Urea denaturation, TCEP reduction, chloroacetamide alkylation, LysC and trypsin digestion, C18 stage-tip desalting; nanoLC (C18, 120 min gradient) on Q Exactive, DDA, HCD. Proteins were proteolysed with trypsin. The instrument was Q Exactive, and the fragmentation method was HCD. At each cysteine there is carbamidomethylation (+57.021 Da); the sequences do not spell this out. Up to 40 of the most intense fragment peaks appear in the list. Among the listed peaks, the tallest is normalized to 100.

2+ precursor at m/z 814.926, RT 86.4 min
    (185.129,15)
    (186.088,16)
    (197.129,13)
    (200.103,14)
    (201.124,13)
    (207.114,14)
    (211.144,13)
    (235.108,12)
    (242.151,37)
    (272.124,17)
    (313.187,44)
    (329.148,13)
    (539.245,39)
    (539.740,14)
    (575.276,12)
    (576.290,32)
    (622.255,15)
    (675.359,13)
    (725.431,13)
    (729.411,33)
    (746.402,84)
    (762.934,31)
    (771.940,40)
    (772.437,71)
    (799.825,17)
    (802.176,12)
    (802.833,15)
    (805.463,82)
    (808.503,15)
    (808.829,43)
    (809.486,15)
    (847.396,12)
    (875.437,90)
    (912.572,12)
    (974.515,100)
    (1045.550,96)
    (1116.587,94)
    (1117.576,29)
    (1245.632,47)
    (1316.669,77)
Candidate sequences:
1. ALQAEAAVEAVAQAMR (0.99)
PTMs: none
Theoretical neutral mass: 1627.8352 Da
Share of listed intensity explained: 56%
Backbone bonds with an ion: 10 of 15
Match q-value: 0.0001
Precursor neutral mass: 1627.837 Da
Ion assignments: [(185.13, "b2+"), (200.10, "internal QA"), (242.15, "internal LQ"), (272.12, "internal AEA"), (313.19, "b3+"), (329.15, "internal QAE"), (576.29, "y5+"), (675.36, "y6+"), (746.40, "y7+"), (875.44, "y8+"), (974.52, "y9+"), (1045.55, "y10+"), (1116.59, "y11+"), (1245.63, "y12+"), (1316.67, "y13+")]